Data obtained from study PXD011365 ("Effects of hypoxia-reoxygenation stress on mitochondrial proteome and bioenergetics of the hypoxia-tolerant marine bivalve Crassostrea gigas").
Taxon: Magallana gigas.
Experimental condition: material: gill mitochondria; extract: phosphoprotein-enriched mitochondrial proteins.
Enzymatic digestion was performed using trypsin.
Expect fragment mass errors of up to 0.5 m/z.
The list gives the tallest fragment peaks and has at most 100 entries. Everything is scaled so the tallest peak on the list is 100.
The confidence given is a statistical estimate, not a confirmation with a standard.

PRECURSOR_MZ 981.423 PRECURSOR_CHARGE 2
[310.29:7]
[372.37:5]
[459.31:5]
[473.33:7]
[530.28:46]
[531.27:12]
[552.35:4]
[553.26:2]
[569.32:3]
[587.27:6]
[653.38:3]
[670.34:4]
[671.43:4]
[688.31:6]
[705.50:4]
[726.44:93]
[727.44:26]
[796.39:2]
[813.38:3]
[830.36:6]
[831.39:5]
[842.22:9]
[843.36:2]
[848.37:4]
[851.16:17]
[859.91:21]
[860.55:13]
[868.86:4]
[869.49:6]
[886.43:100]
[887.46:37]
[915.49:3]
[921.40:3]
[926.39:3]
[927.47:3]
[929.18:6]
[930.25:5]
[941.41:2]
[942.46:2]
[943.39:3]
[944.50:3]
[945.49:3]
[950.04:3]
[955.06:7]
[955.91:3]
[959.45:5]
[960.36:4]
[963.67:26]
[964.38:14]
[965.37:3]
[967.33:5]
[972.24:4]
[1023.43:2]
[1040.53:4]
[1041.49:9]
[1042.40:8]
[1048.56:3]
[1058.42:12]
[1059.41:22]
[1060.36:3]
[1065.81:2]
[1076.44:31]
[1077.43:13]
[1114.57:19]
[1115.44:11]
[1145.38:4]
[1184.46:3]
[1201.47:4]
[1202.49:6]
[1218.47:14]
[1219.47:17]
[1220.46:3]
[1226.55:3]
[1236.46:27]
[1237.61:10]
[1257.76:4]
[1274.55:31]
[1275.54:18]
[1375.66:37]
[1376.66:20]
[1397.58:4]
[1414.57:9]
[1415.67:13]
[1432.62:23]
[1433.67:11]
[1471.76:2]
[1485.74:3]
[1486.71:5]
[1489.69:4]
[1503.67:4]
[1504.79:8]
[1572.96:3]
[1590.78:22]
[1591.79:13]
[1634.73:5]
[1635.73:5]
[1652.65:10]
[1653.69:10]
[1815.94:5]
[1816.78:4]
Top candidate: NEQSQTC[Carbamidomethyl]EVC[Carbamidomethyl]PVGYYK
Estimated probability: 99%
PTMs: carbamidomethylation on C7 and carbamidomethylation on C10; Intensity explained: 76%; Backbone bonds with an ion: 11 of 15; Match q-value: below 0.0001; Protein: Signal peptide, CUB and EGF-like domain-containing protein 1 (CGI_10004590, K1PHT2); Protein positions: 658-673; Protein's organism: Magallana gigas; Observed mass: 1960.831 Da; Order not fixed by the main ion series: N1-E2, E8-V9, P11-V12, Y15-K16
Fragment assignments: 886.43 = y7; 726.44 = y6; 530.28 = y4; 1375.66 = y11; 887.46 = y7 isotope; 1076.44 = b9; 1274.55 = y10; 1236.46 = b10; 727.44 = y6 isotope; 1432.62 = b12; 1059.41 = b9-NH3; 1590.78 = y13; 859.91 = y14++; 1376.66 = y11 isotope; 1114.57 = y9; 1275.54 = y10 isotope; 1219.47 = b10-NH3; 1218.47 = b10-H2O; 1591.79 = y13 isotope; 1077.43 = b9 isotope; 1415.67 = b12-NH3; 531.27 = y4 isotope; 1058.42 = b9-H2O; 1115.44 = y9 isotope; 1433.67 = b12 isotope; 1237.61 = b10 isotope; 1653.69 = b14 isotope; 1652.65 = b14; 1414.57 = b12-H2O; 310.29 = y2; 473.33 = y3; 830.36 = b7-H2O; 587.27 = b5; 688.31 = b6; 869.49 = y7-NH3; 1486.71 = y12-NH3; 959.45 = b8-H2O; 1634.73 = b14-H2O; 459.31 = b4; 671.43 = b6-NH3; 1503.67 = y12; 848.37 = b7; 670.34 = b6-H2O; 1489.69 = b13; 1060.36 = b9-NH3 isotope; 569.32 = b5-H2O; 1220.46 = b10-NH3 isotope; 1485.74 = y12-H2O; 1471.76 = b13-H2O